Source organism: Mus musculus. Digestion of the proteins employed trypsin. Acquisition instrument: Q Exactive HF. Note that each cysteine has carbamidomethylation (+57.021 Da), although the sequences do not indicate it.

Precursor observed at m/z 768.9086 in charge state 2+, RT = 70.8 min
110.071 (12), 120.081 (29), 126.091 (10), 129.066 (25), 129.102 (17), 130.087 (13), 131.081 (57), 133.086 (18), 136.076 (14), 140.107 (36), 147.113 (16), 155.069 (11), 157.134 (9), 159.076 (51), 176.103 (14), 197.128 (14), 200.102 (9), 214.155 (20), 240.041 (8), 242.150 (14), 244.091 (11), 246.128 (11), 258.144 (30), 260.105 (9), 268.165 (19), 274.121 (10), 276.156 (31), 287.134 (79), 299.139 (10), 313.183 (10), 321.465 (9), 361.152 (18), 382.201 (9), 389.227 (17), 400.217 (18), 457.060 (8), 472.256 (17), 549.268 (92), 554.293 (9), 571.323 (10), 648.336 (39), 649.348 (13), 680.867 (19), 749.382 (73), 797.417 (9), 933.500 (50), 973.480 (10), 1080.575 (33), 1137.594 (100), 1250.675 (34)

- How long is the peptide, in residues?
  Its length is 13 residues.

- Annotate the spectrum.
  y1 +K 147.11 | y2 +E 276.16 | y4 +CI 549.27 | y5 +V 648.34 | y6 +T 749.38 | y7 +K[Propionyl] 933.50 | y8 +F 1080.58 | y9 +G 1137.59 | y10 +L 1250.68 | b2 +SA 159.08 | b3 +Q 287.13 | b4 +L 400.22 | y1-18 129.10 | y1-17 130.09 | y2-18 258.14 | y11-18^2 680.87 | b4-18 382.20 | a2 131.08 | internal-AQ 200.10 | internal-QL-28 214.16 | internal-QL 242.15 | internal-CI-28 246.13 | internal-VC 260.11 | internal-CI 274.12 | internal-TVC 361.15 | immonium F 120.08

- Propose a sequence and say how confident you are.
  - SAQLGFK[Propionyl]TVCIEK - 90%

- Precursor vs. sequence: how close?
  A theoretical m/z of 768.9082 puts the error at +0.6 ppm.

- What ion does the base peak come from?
  The peak at m/z 1137.594 belongs to y9, i.e. the last 9 residues (GFKTVCIEK), charge 1+.

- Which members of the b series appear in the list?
  b2, b3 and b4.

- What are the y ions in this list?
  y1, y2, y4, y5, y6, y7, y8, y9 and y10.